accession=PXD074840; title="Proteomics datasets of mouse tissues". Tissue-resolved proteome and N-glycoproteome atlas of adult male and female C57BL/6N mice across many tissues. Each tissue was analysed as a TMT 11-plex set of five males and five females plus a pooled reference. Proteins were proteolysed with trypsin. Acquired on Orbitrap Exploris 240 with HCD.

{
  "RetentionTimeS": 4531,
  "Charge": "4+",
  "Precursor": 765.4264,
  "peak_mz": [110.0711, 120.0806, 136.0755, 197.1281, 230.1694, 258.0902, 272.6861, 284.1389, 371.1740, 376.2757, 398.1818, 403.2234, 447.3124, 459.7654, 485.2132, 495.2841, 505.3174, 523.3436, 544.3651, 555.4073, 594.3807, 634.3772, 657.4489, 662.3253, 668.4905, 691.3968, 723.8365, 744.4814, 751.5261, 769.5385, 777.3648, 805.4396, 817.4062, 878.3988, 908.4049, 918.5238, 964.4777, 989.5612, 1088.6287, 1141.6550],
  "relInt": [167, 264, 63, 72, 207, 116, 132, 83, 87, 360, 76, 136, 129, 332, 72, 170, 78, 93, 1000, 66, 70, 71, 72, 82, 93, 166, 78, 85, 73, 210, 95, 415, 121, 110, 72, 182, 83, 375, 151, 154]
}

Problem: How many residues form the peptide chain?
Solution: 24 amino acid residues.

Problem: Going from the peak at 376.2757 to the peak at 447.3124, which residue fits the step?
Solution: The gap amounts to 71.0367; the matching residue is alanine (A) at residue mass 71.0371.

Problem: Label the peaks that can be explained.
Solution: 376.2757 (y1), 447.3124 (y2), 544.3651 (y3), 272.6861 (y3++), 657.4489 (y4), 744.4814 (y5), 1141.6550 (y8), 634.3772 (b3), 691.3968 (b4), 805.4396 (b5), 918.5238 (b6), 989.5612 (b7), 1088.6287 (b8), 258.0902 (internal-PC(cam)), 284.1389 (internal-PW), 371.1740 (internal-PC(cam)L), 398.1818 (internal-PWN), 485.2132 (internal-PWNS), 136.0755 (imm Y), 230.1694 (whole tag)

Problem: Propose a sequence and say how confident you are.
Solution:
#1 (tmt)-LYQGNLAVTTLGSPC(cam)LPWNSLPAK(tmt) | high, 99%

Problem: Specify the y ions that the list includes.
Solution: y1, y2, y3, y4, y5 and y8.

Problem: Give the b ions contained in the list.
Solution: b3, b4, b5, b6, b7 and b8.

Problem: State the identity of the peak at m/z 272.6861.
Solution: m/z 272.6861 = y3++; the last 3 residues (PAK), charge 2+.

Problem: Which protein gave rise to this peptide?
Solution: Prothrombin (F2, P19221), residues 222 to 245.